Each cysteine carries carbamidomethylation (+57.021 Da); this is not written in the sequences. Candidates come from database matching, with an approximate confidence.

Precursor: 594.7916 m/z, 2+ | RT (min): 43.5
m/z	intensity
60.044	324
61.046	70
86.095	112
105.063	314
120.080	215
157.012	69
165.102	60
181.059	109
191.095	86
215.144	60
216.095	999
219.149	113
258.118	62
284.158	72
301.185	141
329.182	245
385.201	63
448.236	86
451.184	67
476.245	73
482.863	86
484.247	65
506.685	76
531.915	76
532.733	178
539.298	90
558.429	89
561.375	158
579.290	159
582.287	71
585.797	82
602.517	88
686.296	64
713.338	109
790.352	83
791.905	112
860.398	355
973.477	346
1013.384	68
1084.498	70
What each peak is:
582.287	y5
713.338	y6
860.398	y7
973.477	y8
216.095	b2
329.182	b3
476.245	b4
1084.498	y9-NH3
790.352	b7-H2O
60.044	a1
301.185	a3
86.095	imm. L/I
120.080	imm. F
61.046	a1 M+1
Top hit: SQLFMNSYAK [90%]
PTMs: none | Formula: C53H81N13O16S | Precursor error: +3.5 ppm | Cleavages seen: 4 of 9 | Source protein: T-complex protein 1 subunit eta (L484_018697, W9S7B2)

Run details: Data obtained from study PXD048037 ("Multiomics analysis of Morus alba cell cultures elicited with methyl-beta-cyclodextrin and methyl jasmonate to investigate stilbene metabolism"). Taxonomy: Morus alba. Morus alba cell suspension cultures were elicited with methyl-beta-cyclodextrin plus methyl jasmonate to study stilbene biosynthesis. Elicited and control cultures were sampled over a time course, and label-free proteomics was run at 24, 48 and 72 hours alongside RNA-seq used to reannotate the genome. Sample details: material: suspension culture cells; extract: total protein, phenol extraction, tryptic digest; treatment: control (unelicited); time: 72 h. Digestion was done with trypsin. Spectra from 6550 iFunnel Q-TOF LC/MS, fragmentation method CID.